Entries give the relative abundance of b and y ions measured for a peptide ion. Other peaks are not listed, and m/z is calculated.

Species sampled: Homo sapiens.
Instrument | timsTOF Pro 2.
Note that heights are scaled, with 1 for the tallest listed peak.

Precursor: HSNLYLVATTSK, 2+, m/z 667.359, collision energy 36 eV
[335.193,0.34] y3+
[339.141,0.78] b3+
[436.240,0.46] y4+
[452.225,0.36] b4+
[507.277,1.00] y5+
[606.346,0.42] y6+
[615.289,0.64] b5+
[719.430,0.62] y7+
[728.373,0.85] b6+
[827.441,0.51] b7+
[882.493,0.33] y8+
[898.478,0.54] b8+
[995.577,0.41] y9+
[999.526,0.61] b9+
[1100.573,0.77] b10+
[1109.620,0.90] y10+
[1196.652,0.47] y11+

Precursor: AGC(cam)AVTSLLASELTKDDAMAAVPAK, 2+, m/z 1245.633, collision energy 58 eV
[315.203,0.60] y3+
[360.134,1.00] b4+
[414.271,0.18] y4+
[459.202,0.75] b5+
[556.345,0.62] y6+
[560.250,0.57] b6+
[647.282,0.62] b7+
[758.423,0.38] y8+
[760.366,0.48] b8+
[873.450,0.68] y9+
[944.487,0.32] b10+
[1217.620,0.45] y12+
[1546.778,0.52] y15+

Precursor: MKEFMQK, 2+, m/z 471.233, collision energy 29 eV
[406.212,0.48] y3+
[536.254,0.26] b4+
[553.280,0.67] y4+
[667.294,0.60] b5+
[682.323,1.00] y5+
[795.353,0.42] b6+
[810.418,0.58] y6+

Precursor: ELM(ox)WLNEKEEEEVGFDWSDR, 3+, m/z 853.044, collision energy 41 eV
[243.134,0.18] b2+
[290.146,0.23] y2+
[377.178,0.20] y3+
[390.169,0.31] b3+
[413.180,0.21] y6++
[441.691,0.20] y7++
[491.225,0.17] y8++
[555.746,0.16] y9++
[563.257,0.04] y4+
[576.249,0.21] b4+
[595.282,0.12] b9++
[620.267,0.23] y10++
[678.284,0.27] y5+
[689.333,0.14] b5+
[724.324,0.29] b11++
[788.845,0.24] b12++
[803.376,0.15] b6+
[813.358,0.18] y13++
[825.353,0.30] y6+
[877.879,0.22] y14++
[882.374,1.00] y7+
[932.418,0.11] b7+
[934.900,0.08] y15++
[981.442,0.16] y8+
[991.442,0.17] y16++
[1060.513,0.07] b8+
[1084.482,0.24] y17++
[1090.978,0.17] b17++
[1110.485,0.10] y9+
[1158.000,0.16] y18++
[1189.556,0.10] b9+
[1214.542,0.14] y19++
[1239.528,0.13] y10+
[1318.598,0.12] b10+
[1368.570,0.04] y11+
[1625.708,0.02] y13+